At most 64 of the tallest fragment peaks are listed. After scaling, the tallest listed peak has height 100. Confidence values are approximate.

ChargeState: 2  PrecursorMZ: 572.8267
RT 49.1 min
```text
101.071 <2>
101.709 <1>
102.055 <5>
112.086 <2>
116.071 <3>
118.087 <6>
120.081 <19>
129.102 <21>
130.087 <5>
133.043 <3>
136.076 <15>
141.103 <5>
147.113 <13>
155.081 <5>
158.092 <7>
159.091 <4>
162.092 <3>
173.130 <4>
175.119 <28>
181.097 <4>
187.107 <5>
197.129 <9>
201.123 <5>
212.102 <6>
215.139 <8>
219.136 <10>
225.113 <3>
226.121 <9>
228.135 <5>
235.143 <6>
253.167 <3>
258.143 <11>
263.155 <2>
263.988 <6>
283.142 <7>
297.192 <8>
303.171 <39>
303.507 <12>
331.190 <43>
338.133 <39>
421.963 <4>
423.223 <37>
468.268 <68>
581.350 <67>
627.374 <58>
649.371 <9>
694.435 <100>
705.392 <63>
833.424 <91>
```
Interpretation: [-17.0265]-QPELLLHGVR
Conf.: 95%
Theoretical neutral mass: 1143.6400 Da; Matched intensity: 36%; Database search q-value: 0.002; Protein's organism: Chlamydomonas reinhardtii
Peaks accounted for: y1 +R = 175.119, y4 +HGV = 468.268, y5 +L = 581.350, y6 +L = 694.435, b3 +[-17.0265]-QPE = 338.133, y1-NH3 = 158.092, a2 = 181.097, imm(Q) = 101.071, imm(E) = 102.055, imm(R-NH3) = 112.086

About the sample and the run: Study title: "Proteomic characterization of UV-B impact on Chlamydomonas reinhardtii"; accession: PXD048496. The specimen is from Chlamydomonas reinhardtii. Sample details: material: cells, membrane-enriched pellet; treatment: control (UV-B blocked); time: 16 h; medium: High Salt Medium. The proteins had been digested by trypsin. Measured on Q Exactive HF.